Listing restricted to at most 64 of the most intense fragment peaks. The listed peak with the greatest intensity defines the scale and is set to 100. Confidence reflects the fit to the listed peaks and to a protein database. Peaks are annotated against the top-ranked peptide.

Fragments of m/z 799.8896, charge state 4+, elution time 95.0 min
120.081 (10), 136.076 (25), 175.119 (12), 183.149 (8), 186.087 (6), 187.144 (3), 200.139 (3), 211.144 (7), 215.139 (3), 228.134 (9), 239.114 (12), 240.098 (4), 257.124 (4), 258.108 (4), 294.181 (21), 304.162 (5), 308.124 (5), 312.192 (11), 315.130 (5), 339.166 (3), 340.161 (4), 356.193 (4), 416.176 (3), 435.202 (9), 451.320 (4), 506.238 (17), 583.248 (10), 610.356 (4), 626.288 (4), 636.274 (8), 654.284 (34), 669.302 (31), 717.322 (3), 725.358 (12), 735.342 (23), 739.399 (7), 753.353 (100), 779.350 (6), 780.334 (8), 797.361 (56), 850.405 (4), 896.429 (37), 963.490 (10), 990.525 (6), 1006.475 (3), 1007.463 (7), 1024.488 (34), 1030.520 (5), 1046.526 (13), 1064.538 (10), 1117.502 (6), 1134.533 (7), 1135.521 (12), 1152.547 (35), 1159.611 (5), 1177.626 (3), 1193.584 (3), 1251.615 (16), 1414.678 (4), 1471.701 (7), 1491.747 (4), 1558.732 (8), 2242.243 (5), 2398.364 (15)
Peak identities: {"175.12": "y1 +R", "304.16": "y2 +E", "435.20": "y3 +M", "506.24": "y4 +A", "669.30": "y5 +Y", "797.36": "y6 +Q", "896.43": "y7 +V", "1024.49": "y8 +Q", "1152.55": "y9 +Q", "1251.62": "y10 +V", "1414.68": "y11 +Y", "1471.70": "y12 +G", "1558.73": "y13 +S", "239.11": "b2 +TH", "340.16": "b3 +T", "583.25": "b5 +QD", "654.28": "b6 +A", "753.35": "b7 +V", "850.41": "b8 +P", "963.49": "b9 +L", "1064.54": "b10 +T", "1177.63": "b11 +L", "1491.75": "b14 +GQE", "779.35": "y6-H2O", "780.33": "y6-NH3", "1006.48": "y8-H2O", "1007.46": "y8-NH3", "1134.53": "y9-H2O", "1135.52": "y9-NH3", "636.27": "b6-H2O", "735.34": "b7-H2O", "1046.53": "b10-H2O", "1159.61": "b11-H2O", "626.29": "a6", "725.36": "a7", "183.15": "int PL-CO", "186.09": "int GQ", "187.14": "int LT-CO", "200.14": "int VQ-CO", "211.14": "int PL", "215.14": "int LT", "228.13": "int VQ", "240.10": "int QE-H2O", "257.12": "int QQ", "258.11": "int QE", "294.18": "int PLT-H2O", "308.12": "int SGY", "312.19": "int PLT", "315.13": "int QDA", "356.19": "int VQQ", "416.18": "int TQDA", "610.36": "int PLTLGQ", "120.08": "imm. F", "136.08": "imm. Y"}
Assignment: THTQDAVPLTLGQEFSGYVQQVQYAMER [0.99]
Mods: none | Monoisotopic mass: 3195.5295 Da | Precursor mass error: -0.1 ppm | Intensity explained: 93% | Bonds covered: 23 of 27 | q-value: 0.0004 | Protein: Fumarate hydratase, mitochondrial (Fh, P14408) | Location: 231-258 | Species: Rattus norvegicus | Observed mass: 3195.529 Da | Residues the ladder does not order: T1-H2, Q4-D5, G12-E14

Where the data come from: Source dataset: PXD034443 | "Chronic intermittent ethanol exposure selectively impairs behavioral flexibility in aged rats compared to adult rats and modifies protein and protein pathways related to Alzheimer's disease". The sample under study is from Rattus norvegicus. Sample conditions: material: hippocampus; time: young adult (8 weeks old at start); tmt mix: ethanol gavage and water gavage rats; fraction: 21. Enzyme: trypsin. For these measurements the instrument was Q Exactive HF.